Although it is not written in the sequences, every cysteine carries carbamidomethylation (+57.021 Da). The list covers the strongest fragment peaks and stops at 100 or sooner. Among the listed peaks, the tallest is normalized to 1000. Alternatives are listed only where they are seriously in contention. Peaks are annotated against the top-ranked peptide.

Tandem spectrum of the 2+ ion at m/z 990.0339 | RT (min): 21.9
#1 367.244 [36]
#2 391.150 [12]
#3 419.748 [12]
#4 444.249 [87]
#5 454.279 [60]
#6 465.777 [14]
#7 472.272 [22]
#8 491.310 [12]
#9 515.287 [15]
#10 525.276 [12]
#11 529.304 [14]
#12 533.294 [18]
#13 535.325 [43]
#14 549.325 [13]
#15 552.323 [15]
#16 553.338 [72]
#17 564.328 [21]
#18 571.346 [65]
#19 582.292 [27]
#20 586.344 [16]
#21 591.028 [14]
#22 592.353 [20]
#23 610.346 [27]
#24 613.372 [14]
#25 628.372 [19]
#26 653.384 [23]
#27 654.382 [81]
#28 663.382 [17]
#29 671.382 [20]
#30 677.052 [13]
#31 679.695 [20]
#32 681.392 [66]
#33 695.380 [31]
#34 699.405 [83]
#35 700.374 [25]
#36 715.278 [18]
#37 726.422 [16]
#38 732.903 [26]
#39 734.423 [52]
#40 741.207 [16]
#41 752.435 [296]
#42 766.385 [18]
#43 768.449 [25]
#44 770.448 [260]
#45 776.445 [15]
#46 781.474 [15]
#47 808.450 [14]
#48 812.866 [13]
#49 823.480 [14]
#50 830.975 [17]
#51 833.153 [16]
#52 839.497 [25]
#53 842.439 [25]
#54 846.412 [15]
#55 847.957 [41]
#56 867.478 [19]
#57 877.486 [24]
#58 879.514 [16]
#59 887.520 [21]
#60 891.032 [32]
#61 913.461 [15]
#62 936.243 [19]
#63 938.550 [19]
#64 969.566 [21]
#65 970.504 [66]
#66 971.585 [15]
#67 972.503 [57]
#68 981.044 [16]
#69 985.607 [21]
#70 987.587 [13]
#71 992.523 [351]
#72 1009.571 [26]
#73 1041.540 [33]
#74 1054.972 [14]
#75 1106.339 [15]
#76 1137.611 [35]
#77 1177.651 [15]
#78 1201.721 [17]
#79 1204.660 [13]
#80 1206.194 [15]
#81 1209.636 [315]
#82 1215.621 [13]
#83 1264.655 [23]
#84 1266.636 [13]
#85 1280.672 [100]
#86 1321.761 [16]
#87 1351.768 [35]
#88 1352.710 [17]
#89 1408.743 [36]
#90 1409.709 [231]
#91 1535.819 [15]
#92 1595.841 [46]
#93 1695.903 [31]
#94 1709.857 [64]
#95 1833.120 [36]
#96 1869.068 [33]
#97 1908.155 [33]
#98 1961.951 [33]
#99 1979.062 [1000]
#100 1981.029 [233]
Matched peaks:
- y4, 444.25
- y5, 515.29
- y8, 700.37
- y10, 842.44
- y11, 913.46
- y12, 970.50
- y13, 1041.54
- y15, 1209.64
- y16, 1280.67
- y18, 1408.74
- b5, 472.27
- b6, 571.35
- b7, 628.37
- b8, 699.41
- b9, 770.45
- b10, 867.48
- b11, 938.55
- b12, 1009.57
- b14, 1137.61
- b20, 1535.82
- b4-18, 367.24
- b6-18, 553.34
- b7-18, 610.35
- b8-18, 681.39
- b9-18, 752.44
- prec-18^2+, 981.04
- prec, 1979.06
Sequence: LATVSVGAAPAAGAAAGGAAPAKE
Assignment confidence: 99%
Mods: none
Elemental formula: C85H143N25O29
Calculated monoisotopic mass: 1978.0484 Da
Intensity explained: 53%
Cleavages seen: 13 of 23
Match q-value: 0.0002
Cleavage: one end was not made by the enzyme
Residues the ladder does not order: L1-S5, G17-A19, P21-E24

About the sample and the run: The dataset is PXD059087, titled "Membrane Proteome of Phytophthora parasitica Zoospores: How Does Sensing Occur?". Sample origin: Phytophthora nicotianae. Experimental condition: material: zoospore flagella membrane fraction; time: zoospore stage; medium: V8 liquid medium, then 2% water agar for 7 days, zoospores released in water; extract: membrane-enriched (Mem-PER), SDS-PAGE gel band in-gel tryptic digest. Enzymatic digestion was performed using trypsin. The instrument in this experiment was timsTOF Pro.